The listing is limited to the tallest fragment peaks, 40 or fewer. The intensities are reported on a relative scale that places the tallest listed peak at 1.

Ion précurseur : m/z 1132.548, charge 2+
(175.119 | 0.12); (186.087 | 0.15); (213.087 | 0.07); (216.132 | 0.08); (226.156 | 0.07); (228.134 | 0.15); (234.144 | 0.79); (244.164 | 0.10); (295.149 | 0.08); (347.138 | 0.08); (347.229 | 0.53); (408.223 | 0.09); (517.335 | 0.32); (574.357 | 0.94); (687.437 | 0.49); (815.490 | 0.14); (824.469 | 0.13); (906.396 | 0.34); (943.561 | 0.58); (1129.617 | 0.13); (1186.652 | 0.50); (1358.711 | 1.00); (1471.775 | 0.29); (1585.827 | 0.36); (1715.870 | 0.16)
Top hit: YGGSGQENLGDGWGAQLGGIISK
Confidence in the match: 99%
Modifications: none | Elemental formula: C98H150N28O34 | Monoisotopic mass: 2263.0869 Da | Matched intensity: 89% | Bonds covered: 12 of 22 | Organism: Ruegeria pomeroyi | Residues whose order the peaks leave open: Y1-E7, G10-D11, G14-A15, G19-I20, S22-K23
Marked peaks: 186.087 is int. GQ; 216.132 is y2-H2O; 228.134 is int. NL; 234.144 is y2; 347.138 is b4-H2O; 347.229 is y3; 517.335 is y5; 574.357 is y6; 687.437 is y7; 815.490 is y8; 906.396 is b9; 943.561 is y10; 1129.617 is y11; 1186.652 is y12; 1358.711 is y14; 1471.775 is y15; 1585.827 is y16

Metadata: The study's record names Alteromonas macleodii and Ruegeria pomeroyi DSS-3. Conditions of this sample: strain: DSS-3; material: cells; medium: acetate. Peptides were produced with trypsin as the protease. Spectra from Orbitrap Fusion.